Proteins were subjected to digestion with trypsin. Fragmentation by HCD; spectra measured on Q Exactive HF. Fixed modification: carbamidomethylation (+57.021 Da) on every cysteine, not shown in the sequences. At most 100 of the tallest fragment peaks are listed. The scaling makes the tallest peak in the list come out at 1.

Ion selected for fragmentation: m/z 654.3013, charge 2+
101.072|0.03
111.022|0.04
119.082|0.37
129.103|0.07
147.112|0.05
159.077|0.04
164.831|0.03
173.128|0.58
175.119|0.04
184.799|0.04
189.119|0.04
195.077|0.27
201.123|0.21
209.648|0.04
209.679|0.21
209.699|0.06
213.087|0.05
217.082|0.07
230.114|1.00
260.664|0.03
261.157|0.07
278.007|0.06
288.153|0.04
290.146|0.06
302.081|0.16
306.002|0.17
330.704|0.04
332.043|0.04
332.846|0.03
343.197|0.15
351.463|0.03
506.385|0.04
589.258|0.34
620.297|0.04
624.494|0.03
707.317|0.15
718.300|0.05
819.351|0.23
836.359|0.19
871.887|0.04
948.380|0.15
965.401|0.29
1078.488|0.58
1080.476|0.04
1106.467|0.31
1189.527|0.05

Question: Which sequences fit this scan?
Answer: {"TQLEESTEENK": "99%"}

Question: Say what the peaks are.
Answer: {"147.112": "y1", "261.157": "y2", "620.297": "y5", "707.317": "y6", "836.359": "y7", "965.401": "y8", "1078.488": "y9", "230.114": "b2", "343.197": "b3", "129.103": "y1-18", "948.380": "y8-17", "1189.527": "y10-17", "213.087": "b2-17", "217.082": "internal ES", "101.072": "imm. Q"}
Probable co-eluting peptide: TVSAETEPSDDR, charge 2, m/z 653.79; its peaks: y1 175.119, b2 201.123, b3 288.153, y2 290.146, y5 589.258, y6 718.300, y7 819.351